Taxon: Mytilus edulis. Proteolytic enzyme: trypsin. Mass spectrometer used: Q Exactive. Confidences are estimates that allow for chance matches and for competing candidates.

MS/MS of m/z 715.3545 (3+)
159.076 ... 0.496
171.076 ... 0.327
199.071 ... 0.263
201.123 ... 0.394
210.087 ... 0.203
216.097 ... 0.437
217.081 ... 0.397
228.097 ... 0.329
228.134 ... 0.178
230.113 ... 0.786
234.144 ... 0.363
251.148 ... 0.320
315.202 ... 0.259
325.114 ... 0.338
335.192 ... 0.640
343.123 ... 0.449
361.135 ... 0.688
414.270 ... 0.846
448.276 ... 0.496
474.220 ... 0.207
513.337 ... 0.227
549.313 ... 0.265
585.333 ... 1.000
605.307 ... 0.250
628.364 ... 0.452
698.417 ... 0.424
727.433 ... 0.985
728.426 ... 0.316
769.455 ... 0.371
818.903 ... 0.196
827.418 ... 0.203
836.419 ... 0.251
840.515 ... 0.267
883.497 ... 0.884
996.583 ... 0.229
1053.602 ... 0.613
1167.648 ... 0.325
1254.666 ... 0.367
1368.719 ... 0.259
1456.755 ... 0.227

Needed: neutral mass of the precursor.
Subtract 1.00728 from the m/z and multiply the result by 3: 2143.042 Da.

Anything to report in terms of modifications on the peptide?
No, none to report.

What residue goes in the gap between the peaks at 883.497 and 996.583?
Delta = 113.086; match: leucine or isoleucine (L/I) (residue mass 113.084).

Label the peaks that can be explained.
* 585.333 = y5
* 883.497 = y8
* 361.135 = b4
* 335.192 = y3
* 1053.602 = y10
* 448.276 = y4
* 343.123 = b4-H2O
* 216.097 = internal NT
* 698.417 = y6
* 217.081 = internal TD
* 769.455 = y7
* 1254.666 = y12
* 234.144 = y2
* 228.097 = b3-H2O
* 1167.648 = y11
* 251.148 = internal LH
* 199.071 = internal TD-H2O
* 1368.719 = y13
* 996.583 = y9
* 474.220 = b5
* 827.418 = y16-NH3^2
* 228.134 = internal IN

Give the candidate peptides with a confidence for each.
- GSTDINTSNSNGLNALHLTSK 0.99

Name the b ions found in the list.
b4 and b5.